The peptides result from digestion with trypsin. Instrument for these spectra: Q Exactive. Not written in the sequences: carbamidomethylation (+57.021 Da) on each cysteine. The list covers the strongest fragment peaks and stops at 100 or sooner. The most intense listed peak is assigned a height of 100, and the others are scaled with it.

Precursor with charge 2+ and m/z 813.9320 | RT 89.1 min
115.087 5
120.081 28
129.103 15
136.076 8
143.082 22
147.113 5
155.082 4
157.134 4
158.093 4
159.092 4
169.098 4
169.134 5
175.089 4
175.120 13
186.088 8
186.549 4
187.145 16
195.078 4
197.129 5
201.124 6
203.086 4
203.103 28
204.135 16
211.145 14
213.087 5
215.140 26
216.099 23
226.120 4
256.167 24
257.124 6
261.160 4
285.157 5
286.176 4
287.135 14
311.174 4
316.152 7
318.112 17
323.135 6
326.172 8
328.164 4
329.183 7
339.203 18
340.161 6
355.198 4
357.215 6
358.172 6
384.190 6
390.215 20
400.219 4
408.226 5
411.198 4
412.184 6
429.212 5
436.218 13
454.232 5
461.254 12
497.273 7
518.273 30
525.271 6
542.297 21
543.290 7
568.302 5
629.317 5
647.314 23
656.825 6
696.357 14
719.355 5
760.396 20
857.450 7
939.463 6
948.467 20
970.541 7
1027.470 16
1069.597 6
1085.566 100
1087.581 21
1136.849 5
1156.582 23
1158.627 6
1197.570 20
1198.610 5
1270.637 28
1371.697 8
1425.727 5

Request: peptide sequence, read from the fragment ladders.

The uncharged mass of the precursor at m/z 813.9320 (2+) is 1625.849 Da.

Stepping through the y ions from the C-terminus, beginning from water plus a proton (19.018):
y1 147.113: +128.095 = K
y2 204.135: +57.022 = G
y3 390.215: +186.080 = W
y4 461.254: +71.039 = A
y5 518.273: +57.019 = G
y6 647.314: +129.041 = E
y7 760.396: +113.082 = L/I
y? 1085.566: +325.170 = unidentified residues
y? 1270.637: +185.071 = a gap that may be A + N, or G + Q (this step gives no order)
y? 1371.697: +101.060 = T
From the last y ion to the whole peptide (MH+): 255.16 = a gap that may be R + V (this step gives no order)

The b ladder begins at 1.007 (a proton) and is read from the N-terminus:
b2 143.082: +142.075 = a gap consistent with A + A
b3 256.167: +113.085 = L/I
b4 357.215: +101.048 = T
b6 542.297: +185.082 = a gap that may be A + N, or G + Q (this step gives no order)

These steps get as far as <142.075>LT<185.082><325.170>LEGAWGK, leaving the gaps open. Any L could be I.

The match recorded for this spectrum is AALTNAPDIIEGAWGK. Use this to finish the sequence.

142.075 = AA (calculated 142.074)
185.082 = NA (calculated 185.080)
325.170 = PDI (calculated 325.164)
Whole peptide: calculated 1625.841 Da, measured 1625.849.

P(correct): 99%
Matched peaks:
y1	147.113
y2	204.135
y3	390.215
y4	461.254
y5	518.273
y6	647.314
y7	760.396
y10	1085.566
y10²⁺	543.290
y12	1270.637
y13	1371.697
b2	143.082
b3	256.167
b4	357.215
b6	542.297
y1-H2O	129.103
b4-H2O	339.203
b5-NH3	454.232
b6-NH3	525.271
a2	115.087
internal NA-CO	158.093
internal AP	169.098
internal NA	186.088
internal LT-CO	187.145
internal LT-H2O	197.129
internal PD	213.087
internal LT	215.140
internal TN	216.099
internal ALT	286.176
internal TNA	287.135
internal LTN-H2O	311.174
internal PDI	326.172
internal LTN	329.183
internal TNAP	384.190
internal ALTN	400.219
internal PDIIE	568.302
Imm-W	159.092